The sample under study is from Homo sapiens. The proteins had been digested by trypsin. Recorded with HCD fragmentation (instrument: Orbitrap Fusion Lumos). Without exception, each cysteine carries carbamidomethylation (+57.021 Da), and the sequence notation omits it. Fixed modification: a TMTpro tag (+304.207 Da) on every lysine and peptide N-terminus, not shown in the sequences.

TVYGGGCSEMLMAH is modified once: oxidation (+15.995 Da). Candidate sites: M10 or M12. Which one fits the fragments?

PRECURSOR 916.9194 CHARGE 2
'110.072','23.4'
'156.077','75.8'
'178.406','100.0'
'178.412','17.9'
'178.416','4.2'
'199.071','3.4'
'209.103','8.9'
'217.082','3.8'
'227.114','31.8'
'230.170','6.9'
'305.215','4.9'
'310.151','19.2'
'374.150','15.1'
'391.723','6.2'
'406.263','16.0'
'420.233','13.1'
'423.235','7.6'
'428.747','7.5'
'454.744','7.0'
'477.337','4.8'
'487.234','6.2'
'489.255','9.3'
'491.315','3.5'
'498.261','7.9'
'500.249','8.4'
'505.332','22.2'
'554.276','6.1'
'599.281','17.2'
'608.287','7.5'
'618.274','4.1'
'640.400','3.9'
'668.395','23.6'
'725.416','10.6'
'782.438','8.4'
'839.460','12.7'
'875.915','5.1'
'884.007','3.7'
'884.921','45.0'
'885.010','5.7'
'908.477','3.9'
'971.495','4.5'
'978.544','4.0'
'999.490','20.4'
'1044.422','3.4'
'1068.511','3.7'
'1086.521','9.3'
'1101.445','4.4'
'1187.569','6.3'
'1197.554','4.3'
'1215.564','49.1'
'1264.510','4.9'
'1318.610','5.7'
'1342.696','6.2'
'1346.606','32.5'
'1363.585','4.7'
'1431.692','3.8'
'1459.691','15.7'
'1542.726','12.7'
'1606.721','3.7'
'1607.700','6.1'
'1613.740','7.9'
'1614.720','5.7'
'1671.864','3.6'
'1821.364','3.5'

M12 fits y3 at 374.150, b10 at 1346.606 and b11 at 1459.691; the alternative, M10, fails to. The location is M12: TVYGGGCSEMLM(+15.99)AH.

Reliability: very high
Ion assignments: imm H 110.07; y1 156.08; int(SE-H2O) 199.07; y2-H2O 209.10; int(SE) 217.08; y2 227.11; tag ion 305.22; y3-CH4SO 310.15; y3 374.15; b1 406.26; y4-CH4SO 423.24; a2 477.34; y4 487.23; b2 505.33; y5-CH4SO 554.28; y5 618.27; a3 640.40; b3 668.40; b4 725.42; b5 782.44; b6 839.46; precursor-CH4SO^2 884.92; a7 971.50; b7 999.49; y10-CH4SO 1044.42; b8-H2O 1068.51; b8 1086.52; y11-CH4SO 1101.45; a9 1187.57; b9-H2O 1197.55; b9 1215.56; y12-CH4SO 1264.51; a10 1318.61; b10 1346.61; y13-CH4SO 1363.59; a11 1431.69; b11 1459.69; b12-CH4SO 1542.73; b12 1606.72